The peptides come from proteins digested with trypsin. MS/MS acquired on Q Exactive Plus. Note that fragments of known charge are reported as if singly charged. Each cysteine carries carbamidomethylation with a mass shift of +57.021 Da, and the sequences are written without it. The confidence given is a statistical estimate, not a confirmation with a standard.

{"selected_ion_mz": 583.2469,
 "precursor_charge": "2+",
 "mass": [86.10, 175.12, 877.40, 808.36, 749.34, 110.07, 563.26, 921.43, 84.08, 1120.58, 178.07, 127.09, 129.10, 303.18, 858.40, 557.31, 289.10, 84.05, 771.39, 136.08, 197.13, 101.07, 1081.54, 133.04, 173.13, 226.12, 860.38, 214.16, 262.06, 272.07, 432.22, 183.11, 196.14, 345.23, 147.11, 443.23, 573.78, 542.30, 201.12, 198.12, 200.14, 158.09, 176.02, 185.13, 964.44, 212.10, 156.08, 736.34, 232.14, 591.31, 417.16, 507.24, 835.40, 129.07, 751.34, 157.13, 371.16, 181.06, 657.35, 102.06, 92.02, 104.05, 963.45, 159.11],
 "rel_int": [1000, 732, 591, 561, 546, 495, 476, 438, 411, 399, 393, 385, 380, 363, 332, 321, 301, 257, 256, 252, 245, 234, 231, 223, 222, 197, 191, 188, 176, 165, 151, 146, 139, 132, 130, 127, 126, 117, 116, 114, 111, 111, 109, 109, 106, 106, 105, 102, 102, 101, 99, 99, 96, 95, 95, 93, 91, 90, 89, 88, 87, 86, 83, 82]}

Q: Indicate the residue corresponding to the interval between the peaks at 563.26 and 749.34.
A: Delta = 186.08; match: tryptophan (W) (residue mass 186.08).

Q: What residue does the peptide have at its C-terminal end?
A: That is arginine (R).

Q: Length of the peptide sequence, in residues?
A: It contains 8 residues.

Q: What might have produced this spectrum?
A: CQQWMEQR
Conf.: 0.99

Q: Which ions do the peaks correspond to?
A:
E-H2O immonium 84.05
Q immonium 101.07
E immonium 102.06
M immonium 104.05
a1 133.04
y1-NH3 158.09
y1 175.12
b2-NH3 272.07
b2 289.10
y2 303.18
b3 417.16
y3 432.22
y4 563.26
y5 749.34
y6 877.40

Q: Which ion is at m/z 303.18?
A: m/z 303.18 is identified as y2, representing the last 2 residues (QR), charge 1+.